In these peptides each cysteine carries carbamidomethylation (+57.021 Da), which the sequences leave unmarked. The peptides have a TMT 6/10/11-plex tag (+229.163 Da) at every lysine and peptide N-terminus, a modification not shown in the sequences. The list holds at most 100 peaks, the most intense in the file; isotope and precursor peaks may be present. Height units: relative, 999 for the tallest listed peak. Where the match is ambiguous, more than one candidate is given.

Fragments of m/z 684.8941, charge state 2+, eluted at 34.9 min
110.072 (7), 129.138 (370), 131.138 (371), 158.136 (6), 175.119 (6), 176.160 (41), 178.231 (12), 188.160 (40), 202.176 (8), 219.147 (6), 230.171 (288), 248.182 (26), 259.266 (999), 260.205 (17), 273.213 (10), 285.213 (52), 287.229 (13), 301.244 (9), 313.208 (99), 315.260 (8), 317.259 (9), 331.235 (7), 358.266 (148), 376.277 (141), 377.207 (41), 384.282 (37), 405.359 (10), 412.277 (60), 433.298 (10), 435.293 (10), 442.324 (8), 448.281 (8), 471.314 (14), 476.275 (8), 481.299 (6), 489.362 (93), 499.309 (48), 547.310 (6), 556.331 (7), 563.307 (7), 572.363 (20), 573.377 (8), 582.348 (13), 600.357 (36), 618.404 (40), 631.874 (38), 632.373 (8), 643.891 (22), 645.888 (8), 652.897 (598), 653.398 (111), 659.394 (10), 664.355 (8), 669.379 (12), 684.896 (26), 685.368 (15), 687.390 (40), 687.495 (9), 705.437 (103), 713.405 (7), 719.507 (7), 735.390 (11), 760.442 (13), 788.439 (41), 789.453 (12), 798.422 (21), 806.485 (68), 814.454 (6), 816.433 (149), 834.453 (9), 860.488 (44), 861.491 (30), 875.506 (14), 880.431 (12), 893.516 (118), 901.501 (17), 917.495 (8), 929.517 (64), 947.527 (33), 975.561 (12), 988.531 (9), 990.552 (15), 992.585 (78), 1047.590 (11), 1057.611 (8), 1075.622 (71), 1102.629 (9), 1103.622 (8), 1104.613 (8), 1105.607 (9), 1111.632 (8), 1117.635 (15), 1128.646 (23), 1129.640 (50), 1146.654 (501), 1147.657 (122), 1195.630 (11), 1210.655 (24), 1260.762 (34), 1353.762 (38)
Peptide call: M[+15.9949]VSTSEIK (confidence 99%)
Formula: C53[13C]8H107N11[15N]2O19S
Calculated monoisotopic mass: 1367.7736 Da
Error: +0.0 ppm
Explained intensity: 52%
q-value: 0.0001
Precursor neutral mass: 1367.774 Da
Fragment assignments: {"376.28": "y1", "489.36": "y2", "618.40": "y3", "705.44": "y4", "806.49": "y5", "893.52": "y6", "992.59": "y7", "377.21": "b1", "476.28": "b2", "563.31": "b3", "664.36": "b4", "880.43": "b6", "358.27": "y1-H2O", "789.45": "y5-NH3", "875.51": "y6-H2O", "975.56": "y7-NH3", "412.28": "b2-CH4SO", "499.31": "b3-CH4SO", "600.36": "b4-CH4SO", "687.39": "b5-CH4SO", "816.43": "b6-CH4SO", "929.52": "b7-CH4SO", "448.28": "a2", "652.90": "p-CH4SO++", "684.90": "p++", "230.17": "whole tag", "129.14": "tag reporter", "131.14": "tag reporter", "653.40": "p-CH4SO++ isotope"}

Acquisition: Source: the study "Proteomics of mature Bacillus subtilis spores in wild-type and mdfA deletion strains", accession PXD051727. Species: Bacillus subtilis PY79. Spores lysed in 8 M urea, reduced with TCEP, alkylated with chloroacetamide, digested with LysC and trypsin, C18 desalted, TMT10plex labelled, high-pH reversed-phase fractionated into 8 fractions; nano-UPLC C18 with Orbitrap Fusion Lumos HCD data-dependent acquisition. Proteolytic enzyme: trypsin.